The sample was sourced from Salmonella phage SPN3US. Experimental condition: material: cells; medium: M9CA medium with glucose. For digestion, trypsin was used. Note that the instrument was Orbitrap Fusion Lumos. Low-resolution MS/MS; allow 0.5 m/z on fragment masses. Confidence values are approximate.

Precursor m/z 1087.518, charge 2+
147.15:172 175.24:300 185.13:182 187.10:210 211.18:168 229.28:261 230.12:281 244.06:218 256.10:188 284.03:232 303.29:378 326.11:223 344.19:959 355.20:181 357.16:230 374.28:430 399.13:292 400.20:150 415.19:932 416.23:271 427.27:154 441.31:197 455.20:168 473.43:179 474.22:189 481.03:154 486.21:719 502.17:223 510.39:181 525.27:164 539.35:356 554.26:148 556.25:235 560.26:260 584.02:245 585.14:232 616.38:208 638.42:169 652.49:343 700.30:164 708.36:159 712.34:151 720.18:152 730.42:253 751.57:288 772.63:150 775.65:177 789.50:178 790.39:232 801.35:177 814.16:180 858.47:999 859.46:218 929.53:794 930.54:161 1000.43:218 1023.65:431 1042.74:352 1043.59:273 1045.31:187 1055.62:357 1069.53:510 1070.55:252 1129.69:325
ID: [+42.0106]-VSDAASNDNESLAGAEQVAGVK
Conf.: strong
Modified residues: acetylation on the N-terminus; Chemical formula: C88H144N26O38; Calculated mass: 2173.0135 Da; Observed mass: 2173.021 Da
Labelled peaks: 147.15 y1, 211.18 b2-H2O, 229.28 b2 or y2-NH3, 303.29 y3, 326.11 b3-H2O, 344.19 b3, 374.28 y4, 415.19 b4, 416.23 b4 13C, 473.43 y5, 486.21 b5, 730.42 y7, 801.35 y8 or y16++, 858.47 y9, 859.46 y9 13C, 929.53 y10, 930.54 y10 13C, 1042.74 y11, 1043.59 y11 13C, 1045.31 b10, 1129.69 y12